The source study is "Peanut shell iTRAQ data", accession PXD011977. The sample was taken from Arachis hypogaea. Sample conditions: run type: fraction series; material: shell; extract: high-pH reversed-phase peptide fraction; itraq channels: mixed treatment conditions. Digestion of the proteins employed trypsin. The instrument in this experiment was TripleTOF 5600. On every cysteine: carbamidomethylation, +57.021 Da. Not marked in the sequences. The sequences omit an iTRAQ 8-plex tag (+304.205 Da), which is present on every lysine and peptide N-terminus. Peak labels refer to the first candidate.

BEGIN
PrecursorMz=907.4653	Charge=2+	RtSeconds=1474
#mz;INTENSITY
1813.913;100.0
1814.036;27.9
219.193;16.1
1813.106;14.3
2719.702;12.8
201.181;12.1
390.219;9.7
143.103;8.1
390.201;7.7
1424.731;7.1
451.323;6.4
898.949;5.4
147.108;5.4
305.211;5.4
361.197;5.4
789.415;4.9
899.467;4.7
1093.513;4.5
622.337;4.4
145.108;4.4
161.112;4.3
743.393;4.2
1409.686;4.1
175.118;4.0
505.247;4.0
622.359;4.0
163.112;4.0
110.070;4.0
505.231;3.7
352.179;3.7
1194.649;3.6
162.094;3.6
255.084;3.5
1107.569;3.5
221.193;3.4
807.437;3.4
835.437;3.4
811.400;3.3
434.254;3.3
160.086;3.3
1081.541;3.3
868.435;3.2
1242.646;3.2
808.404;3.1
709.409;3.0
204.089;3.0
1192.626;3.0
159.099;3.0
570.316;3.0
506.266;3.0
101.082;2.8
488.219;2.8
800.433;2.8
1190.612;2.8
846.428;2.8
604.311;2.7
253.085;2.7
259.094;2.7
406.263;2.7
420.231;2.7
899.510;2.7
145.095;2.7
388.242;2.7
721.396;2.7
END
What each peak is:
175.118: y1 +R
390.201: y4 +GTG
505.231: y5 +D
1093.513: y10
406.263: b1 +T
622.337: b3 +TD
721.396: b4 +V
835.437: b5 +N
1194.649: b8 +FVL
1424.731: b10 +DD
488.219: y5-NH3
604.311: b3-H2O
898.949: precursor-NH3^2
1813.913: precursor
305.211: intact tag
Candidates:
#1 TTDVNFVLDDGTGR, strong, 90%
PTMs: only the fixed ones
Molecular formula: C70[13C]7H124N21[15N]O28
Calculated mass: 1812.9161 Da
Precursor mass error: -0.0 ppm
Share of listed intensity explained: 39%
Cleavages seen: 8 of 13
Protein: Replication protein A C-terminal domain-containing protein (Ahy_B06g085469, A0A444YUM3)